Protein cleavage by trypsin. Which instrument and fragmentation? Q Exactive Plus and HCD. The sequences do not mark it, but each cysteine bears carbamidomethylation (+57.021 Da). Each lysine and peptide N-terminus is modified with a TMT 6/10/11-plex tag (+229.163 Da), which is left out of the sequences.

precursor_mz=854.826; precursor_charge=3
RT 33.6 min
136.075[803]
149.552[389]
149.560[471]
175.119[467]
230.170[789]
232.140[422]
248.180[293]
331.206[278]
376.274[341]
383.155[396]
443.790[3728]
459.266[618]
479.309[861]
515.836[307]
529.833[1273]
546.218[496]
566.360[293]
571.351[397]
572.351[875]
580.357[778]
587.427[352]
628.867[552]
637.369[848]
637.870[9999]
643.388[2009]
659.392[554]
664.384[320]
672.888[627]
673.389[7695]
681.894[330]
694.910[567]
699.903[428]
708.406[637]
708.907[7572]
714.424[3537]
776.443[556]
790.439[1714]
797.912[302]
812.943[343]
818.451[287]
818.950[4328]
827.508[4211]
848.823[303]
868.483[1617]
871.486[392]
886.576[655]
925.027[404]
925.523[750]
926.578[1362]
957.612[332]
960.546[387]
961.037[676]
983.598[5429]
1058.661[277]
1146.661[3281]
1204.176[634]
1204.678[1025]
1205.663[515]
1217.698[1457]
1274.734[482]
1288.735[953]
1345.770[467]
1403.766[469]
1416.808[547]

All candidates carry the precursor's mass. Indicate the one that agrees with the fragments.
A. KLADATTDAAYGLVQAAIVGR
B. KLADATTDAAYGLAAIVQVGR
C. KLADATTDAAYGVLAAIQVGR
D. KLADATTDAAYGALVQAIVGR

Answer: C
Totals of matched b and y ions: 27 for A, 26 for B, 33 for C and 27 for D.

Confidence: 99%
Identified fragments: 637.870: b8²⁺, 673.389: b9²⁺, 708.907: b10²⁺, 983.598: y10, 818.950: b12²⁺, 827.508: y8, 443.790: b4²⁺, 714.424: y7, 1146.661: y11, 643.388: y6, 790.439: b11²⁺, 868.483: b13²⁺, 1217.698: y12, 926.578: y9, 529.833: b6²⁺, 1288.735: y13, 572.351: y5, 479.309: b5²⁺, 136.075: imm. Y, 230.170: cleaved tag, 580.357: b7²⁺, 925.523: b14²⁺ 13C, 886.576: b4, 459.266: y4, 628.867: b8-H2O²⁺, 1416.808: b10, 1274.734: b8, 1403.766: y14, 175.119: y1, 1345.770: b9, 699.903: b10-H2O²⁺, 232.140: y2, 925.027: b14²⁺, 571.351: b7-H2O²⁺, 960.546: b15²⁺, 587.427: b1, 957.612: b5, 664.384: b9-H2O²⁺, 848.823: parent-H2O³⁺, 331.206: y3, 1058.661: b6